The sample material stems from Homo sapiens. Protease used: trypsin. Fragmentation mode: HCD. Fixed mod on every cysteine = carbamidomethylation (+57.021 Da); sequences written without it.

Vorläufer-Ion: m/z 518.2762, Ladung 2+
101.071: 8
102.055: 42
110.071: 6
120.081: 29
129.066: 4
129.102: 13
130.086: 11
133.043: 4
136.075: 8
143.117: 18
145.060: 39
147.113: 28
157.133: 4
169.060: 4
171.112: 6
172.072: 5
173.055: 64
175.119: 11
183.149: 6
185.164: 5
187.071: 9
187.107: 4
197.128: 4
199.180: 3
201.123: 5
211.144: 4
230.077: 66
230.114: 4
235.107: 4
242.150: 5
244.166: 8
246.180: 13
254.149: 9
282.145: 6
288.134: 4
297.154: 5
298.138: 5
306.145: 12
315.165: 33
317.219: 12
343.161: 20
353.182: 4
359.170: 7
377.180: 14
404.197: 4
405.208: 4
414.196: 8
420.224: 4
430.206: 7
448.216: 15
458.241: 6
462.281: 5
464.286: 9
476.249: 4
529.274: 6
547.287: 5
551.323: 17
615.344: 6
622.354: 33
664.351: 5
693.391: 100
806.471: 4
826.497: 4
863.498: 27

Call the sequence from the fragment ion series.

The precursor has m/z 518.2762 and charge 2+, which gives a neutral mass of 1034.538 Da.

y ions in order from the C-terminus, measured from water plus a proton (19.018):
y1 147.113: +128.095 = K
y2 246.180: +99.067 = V
y3 317.219: +71.039 = A
y4 464.286: +147.067 = F
y5 551.323: +87.037 = S
y6 622.354: +71.031 = A
y7 693.391: +71.037 = A
y8 806.471: +113.080 = L/I
y9 863.498: +57.027 = G
Subtracting the last y ion from MH+: 172.05 = a gap that may be D + G (this step gives no order)

The b ions, taken from the N-terminus, build up from a proton (1.007):
b? 173.055: +172.048 = a gap that may be D + G (this step gives no order)
b? 230.077: +57.022 = G
b? 343.161: +113.084 = L/I
b? 414.196: +71.035 = A

These steps get as far as {172.048}GLAASFAVK, leaving the gaps open. Mass does not tell L from I, so L stands for either.

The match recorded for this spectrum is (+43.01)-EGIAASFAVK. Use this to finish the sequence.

The gap of 172.048 is (+43.01)-E, calculated 172.048.
The whole peptide comes to 1034.540 Da, against 1034.538 measured.

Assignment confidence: 0.99
Peak identities:
imm(E)	102.055
imm(F)	120.081
y1-H2O	129.102
y1-NH3	130.086
int(GI-CO)	143.117
a1	145.060
y1	147.113
int(GI)	171.112
b1	173.055
b2	230.077
int(AAS)	230.114
int(SF)	235.107
int(GIA)	242.150
y2	246.180
int(ASF-H2O)	288.134
int(ASF)	306.145
a3	315.165
y3	317.219
b3	343.161
int(AASF)	377.180
b4	414.196
y4	464.286
y5	551.323
y6	622.354
y7	693.391
y8	806.471
y9	863.498